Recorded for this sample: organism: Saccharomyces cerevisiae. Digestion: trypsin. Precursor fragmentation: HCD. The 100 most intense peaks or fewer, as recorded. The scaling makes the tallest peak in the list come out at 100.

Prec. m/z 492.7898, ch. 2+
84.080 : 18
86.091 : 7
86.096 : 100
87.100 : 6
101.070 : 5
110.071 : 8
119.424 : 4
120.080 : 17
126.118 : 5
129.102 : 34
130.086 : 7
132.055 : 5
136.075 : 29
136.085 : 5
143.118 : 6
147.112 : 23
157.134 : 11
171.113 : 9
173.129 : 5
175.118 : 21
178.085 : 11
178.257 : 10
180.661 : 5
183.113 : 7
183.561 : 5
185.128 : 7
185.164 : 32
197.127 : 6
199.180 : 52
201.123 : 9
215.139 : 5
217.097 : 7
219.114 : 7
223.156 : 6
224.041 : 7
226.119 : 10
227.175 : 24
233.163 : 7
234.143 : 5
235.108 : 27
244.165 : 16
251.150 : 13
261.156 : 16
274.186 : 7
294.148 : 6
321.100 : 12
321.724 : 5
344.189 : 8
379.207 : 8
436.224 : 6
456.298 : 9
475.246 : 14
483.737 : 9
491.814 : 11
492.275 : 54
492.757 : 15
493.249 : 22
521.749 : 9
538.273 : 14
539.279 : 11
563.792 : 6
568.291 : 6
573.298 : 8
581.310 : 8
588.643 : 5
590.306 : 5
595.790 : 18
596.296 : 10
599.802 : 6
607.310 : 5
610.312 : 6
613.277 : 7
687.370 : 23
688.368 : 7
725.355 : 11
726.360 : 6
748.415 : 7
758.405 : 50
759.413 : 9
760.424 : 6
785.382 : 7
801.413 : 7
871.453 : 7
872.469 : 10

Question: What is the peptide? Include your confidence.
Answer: IIAPNELSK - 98%

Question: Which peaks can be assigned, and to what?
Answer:
imm. K-NH3 84.080
imm. L/I 86.096
imm. L/I isotope 87.100
y1-H2O 129.102
y1-NH3 130.086
y1 147.112
a2 199.180
b2 227.175
y2 234.143
y6++ 344.189
y5-NH3 573.298
y5 590.306
y6 687.370
y6 isotope 688.368
y7 758.405
y7 isotope 759.413

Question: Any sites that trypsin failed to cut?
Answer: No.

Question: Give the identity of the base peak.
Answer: m/z 86.096: imm. L/I, the immonium ion of leucine or isoleucine.

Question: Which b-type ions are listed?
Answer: b2.

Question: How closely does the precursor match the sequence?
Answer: Error -0.1 ppm vs. calculated m/z 492.7898.